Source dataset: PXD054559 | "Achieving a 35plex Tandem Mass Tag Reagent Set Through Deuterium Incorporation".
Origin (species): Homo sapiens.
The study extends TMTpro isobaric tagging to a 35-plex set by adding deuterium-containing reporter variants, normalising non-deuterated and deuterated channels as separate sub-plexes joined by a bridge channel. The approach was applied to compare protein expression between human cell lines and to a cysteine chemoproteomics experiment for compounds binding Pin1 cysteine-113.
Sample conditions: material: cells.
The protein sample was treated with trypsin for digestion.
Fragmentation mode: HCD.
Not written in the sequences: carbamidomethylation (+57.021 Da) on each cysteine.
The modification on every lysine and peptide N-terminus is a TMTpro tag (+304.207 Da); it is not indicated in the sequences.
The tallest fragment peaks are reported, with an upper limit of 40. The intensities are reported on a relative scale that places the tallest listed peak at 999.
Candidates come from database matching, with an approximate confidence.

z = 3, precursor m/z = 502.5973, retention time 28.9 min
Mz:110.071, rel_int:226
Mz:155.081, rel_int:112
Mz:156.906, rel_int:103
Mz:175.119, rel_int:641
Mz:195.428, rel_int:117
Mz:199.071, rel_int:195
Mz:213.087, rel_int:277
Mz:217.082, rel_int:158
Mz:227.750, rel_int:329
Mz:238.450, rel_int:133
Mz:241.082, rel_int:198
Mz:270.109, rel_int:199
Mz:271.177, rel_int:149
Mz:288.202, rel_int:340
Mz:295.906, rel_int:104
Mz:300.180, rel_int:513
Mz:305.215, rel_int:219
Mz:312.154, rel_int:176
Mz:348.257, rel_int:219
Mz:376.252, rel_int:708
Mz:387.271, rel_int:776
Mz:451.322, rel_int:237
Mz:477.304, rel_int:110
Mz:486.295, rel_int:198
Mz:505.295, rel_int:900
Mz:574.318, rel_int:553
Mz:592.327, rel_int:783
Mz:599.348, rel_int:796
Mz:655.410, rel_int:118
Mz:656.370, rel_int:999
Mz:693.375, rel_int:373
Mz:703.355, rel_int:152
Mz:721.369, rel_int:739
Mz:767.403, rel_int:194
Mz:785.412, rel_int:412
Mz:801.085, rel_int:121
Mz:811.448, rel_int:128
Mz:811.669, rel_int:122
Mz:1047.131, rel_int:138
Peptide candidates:
1. AESEEGPDVLR	confident, 99%
Mods: only the fixed ones | Molecular formula: C57[13C]7H105N15[15N]2O24 | Theoretical neutral mass: 1504.7694 Da | Precursor error: +0.5 ppm | Intensity explained: 82% | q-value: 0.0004 | Protein match: Protein transport protein Sec23B (SEC23B, Q15437) | Protein positions: 536-546 | Species: Homo sapiens
Ions assigned:
Mz:110.071, rel_int:226, label:?
Mz:155.081, rel_int:112, label:int GP
Mz:156.906, rel_int:103, label:?
Mz:175.119, rel_int:641, label:y1
Mz:195.428, rel_int:117, label:?
Mz:199.071, rel_int:195, label:int ES-H2O
Mz:213.087, rel_int:277, label:int PD
Mz:217.082, rel_int:158, label:int ES
Mz:227.750, rel_int:329, label:?
Mz:238.450, rel_int:133, label:?
Mz:241.082, rel_int:198, label:?
Mz:270.109, rel_int:199, label:int GPD
Mz:271.177, rel_int:149, label:y2-NH3
Mz:288.202, rel_int:340, label:y2
Mz:295.906, rel_int:104, label:?
Mz:300.180, rel_int:513, label:y5²⁺
Mz:305.215, rel_int:219, label:cleaved tag
Mz:312.154, rel_int:176, label:int PDV
Mz:348.257, rel_int:219, label:a1
Mz:376.252, rel_int:708, label:b1
Mz:387.271, rel_int:776, label:y3
Mz:451.322, rel_int:237, label:?
Mz:477.304, rel_int:110, label:a2
Mz:486.295, rel_int:198, label:?
Mz:505.295, rel_int:900, label:b2
Mz:574.318, rel_int:553, label:b3-H2O
Mz:592.327, rel_int:783, label:b3
Mz:599.348, rel_int:796, label:y5
Mz:655.410, rel_int:118, label:?
Mz:656.370, rel_int:999, label:y6
Mz:693.375, rel_int:373, label:a4
Mz:703.355, rel_int:152, label:b4-H2O
Mz:721.369, rel_int:739, label:b4
Mz:767.403, rel_int:194, label:y7-H2O
Mz:785.412, rel_int:412, label:y7
Mz:801.085, rel_int:121, label:?
Mz:811.448, rel_int:128, label:?
Mz:811.669, rel_int:122, label:?
Mz:1047.131, rel_int:138, label:?